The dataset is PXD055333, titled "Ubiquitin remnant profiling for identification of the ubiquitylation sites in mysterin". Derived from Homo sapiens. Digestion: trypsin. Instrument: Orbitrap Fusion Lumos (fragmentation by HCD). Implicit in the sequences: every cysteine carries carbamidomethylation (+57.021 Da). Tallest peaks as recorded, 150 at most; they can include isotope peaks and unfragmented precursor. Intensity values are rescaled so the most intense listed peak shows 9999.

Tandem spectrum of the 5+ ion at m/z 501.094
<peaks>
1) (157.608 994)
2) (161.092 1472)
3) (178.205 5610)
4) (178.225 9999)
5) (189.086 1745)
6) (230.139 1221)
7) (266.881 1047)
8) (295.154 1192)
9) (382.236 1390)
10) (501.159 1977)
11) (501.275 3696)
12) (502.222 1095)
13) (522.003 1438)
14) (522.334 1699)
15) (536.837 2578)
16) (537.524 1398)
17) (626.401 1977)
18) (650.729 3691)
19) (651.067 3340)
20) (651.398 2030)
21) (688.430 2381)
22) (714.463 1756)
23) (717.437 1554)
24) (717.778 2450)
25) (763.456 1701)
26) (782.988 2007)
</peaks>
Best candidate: YSTSLSWIHLLKPLVHLQLPR (fairly high, 90%)
PTMs: none
Elemental formula: C119H189N31O28
Theoretical neutral mass: 2500.4318 Da
Matched intensity: 43%
Protein: TBC1 domain family member 23 (TBC1D23, Q9NUY8)
Protein positions: 122-142
Organism: Homo sapiens
Matched peaks:
382.236: y6++
522.003: y13+++
522.334: y13+++ isotope
536.837: y9++
626.401: y5
650.729: y16+++
651.067: y16+++ isotope
651.398: y16+++ 2nd isotope
688.430: y17+++
717.437: y18+++
717.778: y18+++ isotope
763.456: y6